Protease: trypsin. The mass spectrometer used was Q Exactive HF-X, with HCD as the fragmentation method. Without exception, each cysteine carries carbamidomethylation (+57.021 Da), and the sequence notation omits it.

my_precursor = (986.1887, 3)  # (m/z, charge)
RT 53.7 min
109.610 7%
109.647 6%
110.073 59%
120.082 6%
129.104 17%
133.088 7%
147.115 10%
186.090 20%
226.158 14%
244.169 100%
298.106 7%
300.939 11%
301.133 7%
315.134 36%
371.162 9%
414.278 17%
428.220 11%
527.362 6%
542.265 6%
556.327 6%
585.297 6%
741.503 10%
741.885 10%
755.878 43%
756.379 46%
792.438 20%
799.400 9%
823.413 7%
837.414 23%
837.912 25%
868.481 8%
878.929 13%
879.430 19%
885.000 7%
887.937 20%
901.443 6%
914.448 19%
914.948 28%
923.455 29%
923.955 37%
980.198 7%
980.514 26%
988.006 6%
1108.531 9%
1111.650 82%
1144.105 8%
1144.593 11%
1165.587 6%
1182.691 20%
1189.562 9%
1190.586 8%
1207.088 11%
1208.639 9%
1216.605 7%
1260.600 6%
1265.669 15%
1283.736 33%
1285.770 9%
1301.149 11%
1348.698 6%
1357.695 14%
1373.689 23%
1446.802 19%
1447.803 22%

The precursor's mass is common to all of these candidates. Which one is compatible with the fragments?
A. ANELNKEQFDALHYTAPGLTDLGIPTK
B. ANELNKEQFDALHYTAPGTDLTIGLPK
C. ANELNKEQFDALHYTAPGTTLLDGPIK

B (ANELNKEQFDALHYTAPGTDLTIGLPK).

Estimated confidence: confident
Assignments: imm(H) at 110.073; imm(F) at 120.082; y1-H2O at 129.104; y1 at 147.115; b2 at 186.090; y2-H2O at 226.158; y2 at 244.169; b3-NH3 at 298.106; int HY at 301.133; b3 at 315.134; int PGTD at 371.162; y4 at 414.278; b4 at 428.220; y5 at 527.362; b5 at 542.265; y11 2+ at 556.327; int PGTDLT at 585.297; y7 at 741.503; b13 2+ at 755.878; b13 2+ 13C at 756.379; y15 2+ at 792.438; b7 at 799.400; b14 2+ at 837.414; b14 2+ 13C at 837.912; b15-H2O 2+ at 878.929; b15-NH3 2+ at 879.430; b15 2+ at 887.937; b16-H2O 2+ at 914.448; b16-NH3 2+ at 914.948; b16 2+ at 923.455; b16 2+ 13C at 923.955; precursor-NH3 3+ at 980.514; b20 2+ at 1108.531; y11 at 1111.650; y21 2+ at 1144.105; y12 at 1182.691; b10 at 1189.562; b22-NH3 2+ at 1207.088; b11 at 1260.600; y13 at 1283.736; b12 at 1373.689; y14 at 1446.802; y14 13C at 1447.803